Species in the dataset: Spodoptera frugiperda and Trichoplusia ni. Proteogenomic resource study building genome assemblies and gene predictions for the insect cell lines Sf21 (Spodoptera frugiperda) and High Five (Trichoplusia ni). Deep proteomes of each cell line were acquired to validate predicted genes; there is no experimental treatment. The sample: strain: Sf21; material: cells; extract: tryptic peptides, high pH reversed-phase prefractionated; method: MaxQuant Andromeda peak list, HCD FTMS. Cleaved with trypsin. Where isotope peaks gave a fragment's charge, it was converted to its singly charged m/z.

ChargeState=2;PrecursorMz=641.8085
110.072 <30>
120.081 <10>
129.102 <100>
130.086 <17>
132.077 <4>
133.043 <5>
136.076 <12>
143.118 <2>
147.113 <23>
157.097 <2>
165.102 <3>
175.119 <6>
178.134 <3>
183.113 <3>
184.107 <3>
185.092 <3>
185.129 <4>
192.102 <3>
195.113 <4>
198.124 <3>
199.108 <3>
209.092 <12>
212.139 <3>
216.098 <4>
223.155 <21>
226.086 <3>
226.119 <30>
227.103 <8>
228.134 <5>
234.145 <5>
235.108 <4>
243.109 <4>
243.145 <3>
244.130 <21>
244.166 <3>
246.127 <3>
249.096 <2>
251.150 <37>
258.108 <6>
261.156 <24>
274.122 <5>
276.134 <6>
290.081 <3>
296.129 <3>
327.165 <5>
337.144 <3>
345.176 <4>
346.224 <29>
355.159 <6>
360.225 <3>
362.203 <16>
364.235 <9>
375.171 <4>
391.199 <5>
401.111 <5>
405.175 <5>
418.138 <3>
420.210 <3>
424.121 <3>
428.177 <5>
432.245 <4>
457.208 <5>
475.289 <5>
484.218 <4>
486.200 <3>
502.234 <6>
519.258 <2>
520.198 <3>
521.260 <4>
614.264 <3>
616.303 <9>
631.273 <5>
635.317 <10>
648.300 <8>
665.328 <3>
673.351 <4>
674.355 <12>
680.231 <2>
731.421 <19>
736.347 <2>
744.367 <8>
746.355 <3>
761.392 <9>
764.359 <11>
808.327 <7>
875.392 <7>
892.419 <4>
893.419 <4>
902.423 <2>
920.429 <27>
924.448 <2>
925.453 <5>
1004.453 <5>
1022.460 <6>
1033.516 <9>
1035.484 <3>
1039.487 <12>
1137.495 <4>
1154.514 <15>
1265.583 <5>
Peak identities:
120.08: Imm-F
129.10: y1-H2O+
130.09: y1-NH3+
133.04: Imm-C(cam)
147.11: y1+
226.12: b2-H2O+
227.10: b2-NH3+
243.15: y2-H2O+
244.13: b2+
261.16: y2+
345.18: y3-NH3+
362.20: y3+
375.17: internal C[Carbamidomethyl]LT
391.20: b3+
405.18: internal FQE
418.14: internal QEC[Carbamidomethyl]
475.29: y4+
502.23: b4-NH3+
519.26: b4+
631.27: b5-NH3+
635.32: y5+
648.30: b5+
746.36: y6-H2O+
764.36: y6+
808.33: b6+
875.39: y7-NH3+
892.42: y7+
893.42: y7+ isotope
1004.45: b8-H2O+
1022.46: b8+
1039.49: y8+
1137.50: y9-NH3+
1154.51: y9+
Match: KDFQEC[Carbamidomethyl]LTNK, 99%
Modifications: carbamidomethylation on C6
Calculated mass: 1281.6023 Da
Mass error: +0.1 ppm
Cleavages seen: 9 of 9
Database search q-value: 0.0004
Observed mass: 1281.602 Da